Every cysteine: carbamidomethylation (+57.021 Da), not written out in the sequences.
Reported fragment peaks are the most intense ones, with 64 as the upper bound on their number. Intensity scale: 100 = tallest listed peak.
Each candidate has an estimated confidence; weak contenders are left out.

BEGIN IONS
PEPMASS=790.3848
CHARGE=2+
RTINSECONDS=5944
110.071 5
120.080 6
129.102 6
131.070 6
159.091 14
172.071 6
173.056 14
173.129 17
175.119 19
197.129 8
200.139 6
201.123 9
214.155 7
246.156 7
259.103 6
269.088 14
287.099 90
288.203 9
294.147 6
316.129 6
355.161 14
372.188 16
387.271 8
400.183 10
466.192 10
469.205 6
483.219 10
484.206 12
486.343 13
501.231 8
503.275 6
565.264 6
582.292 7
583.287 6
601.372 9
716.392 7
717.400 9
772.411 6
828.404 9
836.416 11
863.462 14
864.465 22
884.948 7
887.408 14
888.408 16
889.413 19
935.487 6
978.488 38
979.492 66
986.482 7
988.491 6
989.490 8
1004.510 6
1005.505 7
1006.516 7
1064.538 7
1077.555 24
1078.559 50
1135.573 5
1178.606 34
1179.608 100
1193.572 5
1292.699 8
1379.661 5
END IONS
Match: TVWEEVSGGLDIM(ox)K
Assignment confidence: 0.90
PTMs: oxidation on M13; Calculated monoisotopic mass: 1578.7600 Da; Mass error: -3.1 ppm; Share of listed intensity explained: 11%; Backbone bonds with an ion: 7 of 13; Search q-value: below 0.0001; Protein match: Energy-dependent translational throttle protein EttA (ettA, P0A9W4); Protein positions: 403-416; Species: Escherichia coli; Order not shown by the fragments: T1-V2, S7-G8, G9-I12, M13-K14
Marked peaks: 129.102 [y(1)-H2O], 159.091 [W immonium], 173.129 [a(2)], 201.123 [b(2)], 294.147 [y(2)], 836.416 [y(8)], 888.408 [b(8)], 935.487 [y(9)], 1064.538 [y(10)], 1193.572 [y(11)], 1379.661 [y(12)]
Probable co-eluting peptide: DGNITVDFDDVVIR (2+), giving 173.056 [b(2)], 175.119 [y(1)], 287.099 [b(3)], 288.203 [y(2)], 387.271 [y(3)], 400.183 [b(4)], 486.343 [y(4)], 501.231 [b(5)], 716.392 [y(6)], 863.462 [y(7)], 978.488 [y(8)], 1077.555 [y(9)], 1178.606 [y(10)]

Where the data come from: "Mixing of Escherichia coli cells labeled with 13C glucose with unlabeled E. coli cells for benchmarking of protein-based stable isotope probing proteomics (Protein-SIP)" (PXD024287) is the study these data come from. Sample from Escherichia coli. Protease: trypsin. Recorded with HCD fragmentation (instrument: Q Exactive Plus).